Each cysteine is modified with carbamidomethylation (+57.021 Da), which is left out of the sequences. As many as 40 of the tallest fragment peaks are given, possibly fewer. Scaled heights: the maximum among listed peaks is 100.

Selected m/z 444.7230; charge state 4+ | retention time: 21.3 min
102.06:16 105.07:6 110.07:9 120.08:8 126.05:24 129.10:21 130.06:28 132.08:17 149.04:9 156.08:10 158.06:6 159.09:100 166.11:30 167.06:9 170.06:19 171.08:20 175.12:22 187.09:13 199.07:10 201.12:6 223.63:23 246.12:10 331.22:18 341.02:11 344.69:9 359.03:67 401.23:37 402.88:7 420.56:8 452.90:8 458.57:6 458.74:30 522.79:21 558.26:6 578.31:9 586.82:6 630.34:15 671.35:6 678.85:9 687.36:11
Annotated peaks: 175.12 is y(1) +R, 331.22 is y(2) +R, 166.11 is y(2)^2+, 223.63 is y(3)^2+ +D, 344.69 is y(5)^2+ +LE, 401.23 is y(6)^2+ +I, 458.74 is y(7)^2+ +D, 522.79 is y(8)^2+ +K, 586.82 is y(9)^2+ +Q, 630.34 is y(10)^2+ +S, 420.56 is y(10)^3+, 687.36 is y(11)^2+ +N, 458.57 is y(11)^3+, 558.26 is y(4)-NH3, 671.35 is y(5)-NH3, 578.31 is y(9)-NH3^2+, 678.85 is y(11)-NH3^2+, 199.07 is b(2)-H2O, 102.06 is a(1), 159.09 is immonium W
Match: ESWNSQKDILEDRR (confident)
Modified residues: none | Chemical formula: C74H118N24O27 | Error: +1.7 ppm | Explained intensity: 56% | Backbone bonds with an ion: 10 of 13 | Observed mass: 1774.863 Da | Order not shown by the fragments: E1-W3, L10-E11

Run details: The sample is from Homo sapiens. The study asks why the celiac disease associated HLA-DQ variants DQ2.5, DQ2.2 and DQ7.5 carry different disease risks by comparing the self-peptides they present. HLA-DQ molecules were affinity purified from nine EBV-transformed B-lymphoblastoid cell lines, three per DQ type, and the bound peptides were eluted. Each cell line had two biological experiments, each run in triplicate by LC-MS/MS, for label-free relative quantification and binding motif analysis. Sample conditions: strain: EBV-transformed B-lymphoblastoid cell line; material: cells; medium: RPMI with 10% fetal calf serum; extract: HLA-DQ bound peptides, anti-DQ affinity purification and acid elution; method: nano-LC C18, Q Exactive data-dependent acquisition, positive mode. The data were collected using HCD fragmentation.